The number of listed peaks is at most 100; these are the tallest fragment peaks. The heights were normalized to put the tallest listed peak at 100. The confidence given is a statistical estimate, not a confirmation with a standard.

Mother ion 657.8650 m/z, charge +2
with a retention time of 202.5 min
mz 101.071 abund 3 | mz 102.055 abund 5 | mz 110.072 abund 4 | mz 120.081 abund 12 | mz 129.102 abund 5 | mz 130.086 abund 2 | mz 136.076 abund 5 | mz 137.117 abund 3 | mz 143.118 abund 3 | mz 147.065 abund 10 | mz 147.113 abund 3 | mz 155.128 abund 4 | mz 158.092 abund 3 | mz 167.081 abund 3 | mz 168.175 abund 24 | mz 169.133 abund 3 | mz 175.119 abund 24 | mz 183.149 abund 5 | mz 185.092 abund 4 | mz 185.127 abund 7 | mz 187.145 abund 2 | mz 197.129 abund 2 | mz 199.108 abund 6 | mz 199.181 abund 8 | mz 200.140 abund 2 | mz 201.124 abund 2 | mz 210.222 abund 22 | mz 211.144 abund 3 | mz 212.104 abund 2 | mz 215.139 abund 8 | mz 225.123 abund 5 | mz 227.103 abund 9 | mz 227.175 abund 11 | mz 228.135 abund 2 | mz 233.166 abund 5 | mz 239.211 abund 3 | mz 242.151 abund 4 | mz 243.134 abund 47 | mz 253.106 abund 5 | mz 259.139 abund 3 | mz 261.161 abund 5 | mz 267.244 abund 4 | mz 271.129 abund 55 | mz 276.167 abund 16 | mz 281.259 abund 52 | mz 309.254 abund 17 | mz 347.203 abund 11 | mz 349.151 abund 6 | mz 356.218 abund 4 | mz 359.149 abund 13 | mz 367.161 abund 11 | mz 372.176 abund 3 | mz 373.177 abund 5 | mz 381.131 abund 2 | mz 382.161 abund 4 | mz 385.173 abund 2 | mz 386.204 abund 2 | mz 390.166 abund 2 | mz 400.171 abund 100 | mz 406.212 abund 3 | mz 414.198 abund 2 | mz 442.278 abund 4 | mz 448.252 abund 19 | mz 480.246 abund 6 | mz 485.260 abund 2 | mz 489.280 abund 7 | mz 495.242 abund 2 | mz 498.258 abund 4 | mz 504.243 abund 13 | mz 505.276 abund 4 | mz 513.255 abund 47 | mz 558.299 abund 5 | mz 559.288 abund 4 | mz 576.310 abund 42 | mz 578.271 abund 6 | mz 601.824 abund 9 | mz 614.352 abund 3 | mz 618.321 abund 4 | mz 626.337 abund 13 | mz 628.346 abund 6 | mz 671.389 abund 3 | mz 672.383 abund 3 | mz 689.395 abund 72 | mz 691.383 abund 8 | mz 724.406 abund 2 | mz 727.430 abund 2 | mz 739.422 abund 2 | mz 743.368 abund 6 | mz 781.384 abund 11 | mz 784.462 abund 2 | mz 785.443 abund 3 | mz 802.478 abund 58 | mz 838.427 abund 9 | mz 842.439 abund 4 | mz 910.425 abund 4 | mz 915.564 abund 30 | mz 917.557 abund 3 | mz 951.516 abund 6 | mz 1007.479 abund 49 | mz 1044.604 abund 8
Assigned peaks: [(175.119, "y1 +R"), (276.167, "y2 +T"), (347.203, "y3 +A"), (448.252, "y4 +T"), (576.310, "y5 +Q"), (689.395, "y6 +I"), (802.478, "y7 +L"), (915.564, "y8 +L"), (1044.604, "y9 +E"), (271.129, "b2 +[+42.0106]-DL"), (400.171, "b3 +E"), (513.255, "b4 +L"), (626.337, "b5 +L"), (739.422, "b6 +I"), (158.092, "y1-17"), (259.139, "y2-17"), (558.299, "y5-18"), (559.288, "y5-17"), (671.389, "y6-18"), (784.462, "y7-18"), (382.161, "b3-18"), (495.242, "b4-18"), (243.134, "a2"), (372.176, "a3"), (485.260, "a4"), (199.181, "int LL-28"), (227.175, "int LL"), (242.151, "int IQ"), (356.218, "int LEL"), (101.071, "imm(Q)"), (102.055, "imm(E)")]
First choice: [+42.0106]-DLELLIQTATR
Conf.: 0.99
Close rivals: none
PTMs: acetylation on the N-terminus
Chemical formula: C57H99N15O20
Mass error: -2.8 ppm
Share of listed intensity explained: 56%
Bond coverage: 9 of 10
From protein: Nucleobindin-1 (NUCB1, Q02818)
Protein's organism: Homo sapiens
Measured neutral mass: 1313.715 Da
Order not shown by the fragments: D1-L2

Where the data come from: Sample: Homo sapiens. The digest was prepared with trypsin. Ions fragmented via HCD.